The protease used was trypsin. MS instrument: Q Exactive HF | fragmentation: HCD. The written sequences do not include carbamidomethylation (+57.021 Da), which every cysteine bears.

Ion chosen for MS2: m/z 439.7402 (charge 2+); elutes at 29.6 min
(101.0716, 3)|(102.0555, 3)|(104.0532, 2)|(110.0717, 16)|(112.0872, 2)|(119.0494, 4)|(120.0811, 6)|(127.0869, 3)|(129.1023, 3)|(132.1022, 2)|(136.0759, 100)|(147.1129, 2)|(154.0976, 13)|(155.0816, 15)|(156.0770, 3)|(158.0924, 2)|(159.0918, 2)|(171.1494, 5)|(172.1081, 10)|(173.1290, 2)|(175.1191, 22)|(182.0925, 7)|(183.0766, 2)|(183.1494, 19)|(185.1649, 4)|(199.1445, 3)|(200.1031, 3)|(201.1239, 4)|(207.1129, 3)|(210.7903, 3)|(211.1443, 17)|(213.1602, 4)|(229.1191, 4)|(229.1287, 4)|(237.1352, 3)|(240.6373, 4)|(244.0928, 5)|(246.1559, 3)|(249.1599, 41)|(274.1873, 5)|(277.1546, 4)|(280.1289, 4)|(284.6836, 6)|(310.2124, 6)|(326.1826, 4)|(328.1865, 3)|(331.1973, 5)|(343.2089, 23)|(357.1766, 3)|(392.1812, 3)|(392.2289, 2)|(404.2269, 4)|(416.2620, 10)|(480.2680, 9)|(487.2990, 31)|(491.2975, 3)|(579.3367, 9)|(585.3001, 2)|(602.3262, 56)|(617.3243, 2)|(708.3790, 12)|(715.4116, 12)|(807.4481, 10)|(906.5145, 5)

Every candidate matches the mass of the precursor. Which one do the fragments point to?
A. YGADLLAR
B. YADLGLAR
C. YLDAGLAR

(C)
Matched b and y ions per candidate: 3 for A, 4 for B and 8 for C.

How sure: confident, 99%
Fragment matches:
112.0872: immonium R-NH3
136.0759: immonium Y
158.0924: y1-NH3
175.1191: y1
201.1239: int. LD-CO
229.1191: int. LD
229.1287: y2-NH3
244.0928: int. DAG
246.1559: y2
249.1599: a2
277.1546: b2
357.1766: int. LDAG
392.1812: b3
416.2620: y4
487.2990: y5
585.3001: y6-NH3
602.3262: y6
715.4116: y7